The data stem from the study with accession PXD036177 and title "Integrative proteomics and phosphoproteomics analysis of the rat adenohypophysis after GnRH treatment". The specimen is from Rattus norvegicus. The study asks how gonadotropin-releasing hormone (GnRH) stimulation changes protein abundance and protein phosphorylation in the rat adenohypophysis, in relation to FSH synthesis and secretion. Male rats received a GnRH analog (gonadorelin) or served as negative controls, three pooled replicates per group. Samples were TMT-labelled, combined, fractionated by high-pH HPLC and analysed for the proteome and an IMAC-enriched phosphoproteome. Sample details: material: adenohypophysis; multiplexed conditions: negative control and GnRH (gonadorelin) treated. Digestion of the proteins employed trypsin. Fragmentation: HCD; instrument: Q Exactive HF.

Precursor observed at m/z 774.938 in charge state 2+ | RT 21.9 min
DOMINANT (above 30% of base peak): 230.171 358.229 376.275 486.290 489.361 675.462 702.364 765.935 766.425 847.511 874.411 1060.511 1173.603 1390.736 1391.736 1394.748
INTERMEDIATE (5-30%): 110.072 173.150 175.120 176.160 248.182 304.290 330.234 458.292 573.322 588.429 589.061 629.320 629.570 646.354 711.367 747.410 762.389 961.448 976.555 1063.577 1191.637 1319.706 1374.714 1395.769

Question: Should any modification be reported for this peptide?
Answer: Yes, the peptide carries a TMT 6/10/11-plex tag on the N-terminus and a TMT 6/10/11-plex tag on K10.

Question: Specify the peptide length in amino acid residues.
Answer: Peptide length = 10 residues.

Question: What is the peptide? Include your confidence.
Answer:
  (+229.16)-QQSEGDSVIK(+229.16) [near certain, 99%]

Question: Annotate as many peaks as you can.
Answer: 230.171 is cleaved tag; 330.234 is a1; 358.229 is b1; 376.275 is y1; 458.292 is a2; 486.290 is b2; 489.361 is y2; 573.322 is b3; 588.429 is y3; 675.462 is y4; 702.364 is b4; 765.935 is p-18(2+); 766.425 is p-17(2+); 847.511 is y6; 874.411 is b6; 961.448 is b7; 976.555 is y7; 1060.511 is b8; 1063.577 is y8; 1173.603 is b9; 1191.637 is y9